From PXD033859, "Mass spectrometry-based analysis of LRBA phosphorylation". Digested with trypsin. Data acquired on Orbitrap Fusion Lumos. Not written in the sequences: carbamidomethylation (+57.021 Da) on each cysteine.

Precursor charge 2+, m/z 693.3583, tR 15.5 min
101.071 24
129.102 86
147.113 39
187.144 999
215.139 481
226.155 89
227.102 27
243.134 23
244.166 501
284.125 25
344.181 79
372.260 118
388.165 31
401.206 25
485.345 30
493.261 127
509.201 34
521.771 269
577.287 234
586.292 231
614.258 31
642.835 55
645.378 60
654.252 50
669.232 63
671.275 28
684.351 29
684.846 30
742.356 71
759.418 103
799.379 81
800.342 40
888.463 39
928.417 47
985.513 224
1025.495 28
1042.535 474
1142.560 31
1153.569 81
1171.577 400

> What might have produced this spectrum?
TLEGPENCLKPK (99%)

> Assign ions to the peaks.
ion	m/z
y(1)-H2O	129.102
y(1)	147.113
a(2)	187.144
b(2)	215.139
y(2)-H2O	226.155
int PE	227.102
int LE	243.134
y(2)	244.166
int EGP	284.125
b(3)	344.181
y(3)	372.260
int NCL	388.165
b(4)	401.206
y(4)	485.345
y(8)++	493.261
y(9)++	521.771
y(10)-H2O++	577.287
y(10)++	586.292
int PENCL	614.258
y(11)++	642.835
y(5)	645.378
precursor-H2O++	684.351
precursor-NH3++	684.846
int PENCLK	742.356
y(6)	759.418
y(7)	888.463
y(8)	985.513
y(9)	1042.535
b(10)	1142.560
y(10)-H2O	1153.569
y(10)	1171.577

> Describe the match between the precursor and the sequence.
Compared with the calculated m/z (693.3583), the error amounts to 0.0 ppm.

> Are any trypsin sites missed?
None.

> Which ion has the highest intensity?
Assignment for m/z 187.144: a(2), i.e. the first 2 residues (TL), charge 1+, minus CO.